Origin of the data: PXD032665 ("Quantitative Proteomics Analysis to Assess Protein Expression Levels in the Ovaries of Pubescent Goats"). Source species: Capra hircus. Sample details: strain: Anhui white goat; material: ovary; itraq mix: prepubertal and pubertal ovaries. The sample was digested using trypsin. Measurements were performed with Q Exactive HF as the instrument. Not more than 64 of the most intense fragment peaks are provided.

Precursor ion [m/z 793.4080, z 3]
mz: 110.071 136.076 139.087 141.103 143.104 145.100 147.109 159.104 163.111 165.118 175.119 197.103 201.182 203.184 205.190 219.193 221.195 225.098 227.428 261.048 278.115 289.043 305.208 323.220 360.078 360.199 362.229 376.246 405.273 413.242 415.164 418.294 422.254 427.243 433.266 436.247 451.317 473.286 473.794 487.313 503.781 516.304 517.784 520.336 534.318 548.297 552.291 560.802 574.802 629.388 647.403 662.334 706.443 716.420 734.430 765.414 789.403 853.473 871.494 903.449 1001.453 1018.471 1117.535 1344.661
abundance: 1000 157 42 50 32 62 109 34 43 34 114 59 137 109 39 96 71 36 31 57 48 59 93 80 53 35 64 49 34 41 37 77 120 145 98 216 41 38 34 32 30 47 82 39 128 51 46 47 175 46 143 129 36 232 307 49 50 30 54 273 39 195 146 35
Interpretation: (itraq8)-GATLSHYNIVN(deam)NANMIGQR
Estimated probability: 0.95
Mods: an iTRAQ 8-plex tag on the N-terminus and deamidation on N11
Precursor mass error: -3.9 ppm
Share of listed intensity explained: 66%
Bonds covered: 15 of 18
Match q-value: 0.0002
Source protein: Medium-chain acyl-CoA ligase ACSF2, mitochondrial (ACSF2, A0A8C2SDH4)
Protein positions: 306-324
Precursor neutral mass: 2377.202 Da
Residues whose order the peaks leave open: A13-M15, G17-Q18
Fragment assignments: 175.12 = y1 +R; 360.20 = y3 +GQ; 473.29 = y4 +I; 789.40 = y7 +ANM; 903.45 = y8 +N; 1018.47 = y9 +N(deam); 1117.54 = y10 +V; 1344.66 = y12 +NI; 362.23 = b1 +(itraq8)-G; 433.27 = b2 +A; 534.32 = b3 +T; 647.40 = b4 +L; 734.43 = b5 +S; 871.49 = b6 +H; 436.25 = b6^2; 517.78 = b7^2 +Y; 574.80 = b8^2 +N; 1001.45 = y9-17; 516.30 = b3-18; 629.39 = b4-18; 716.42 = b5-18; 853.47 = b6-18; 427.24 = b6-18^2; 405.27 = a2; 706.44 = a5; 197.10 = int. SH-28; 225.10 = int. SH; 278.12 = int. YN; 110.07 = imm. H; 136.08 = imm. Y